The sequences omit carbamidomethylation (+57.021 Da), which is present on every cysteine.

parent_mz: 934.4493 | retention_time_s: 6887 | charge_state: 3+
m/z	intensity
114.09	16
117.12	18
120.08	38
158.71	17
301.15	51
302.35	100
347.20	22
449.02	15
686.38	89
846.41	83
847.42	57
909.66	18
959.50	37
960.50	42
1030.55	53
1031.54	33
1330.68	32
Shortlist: {"NSVYMGSAAMAEFLADIALCPLEATR": "60%", "another sequence or form": "40%"}
Precursor neutral mass: 2800.326 Da
Identified fragments: immonium F (120.08), b3+ (301.15), y3+ (347.20), y6+ (686.38), y7+ (846.41), y8+ (959.50), y9+ (1030.55)

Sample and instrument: The sample originates from Saccharomyces cerevisiae. Sample conditions: material: isolated mitochondria; extract: digitonin-solubilised protein complexes, blue native gel slice; fraction: gel slice 113. Digestion: trypsin. The data come from Orbitrap Exploris 480.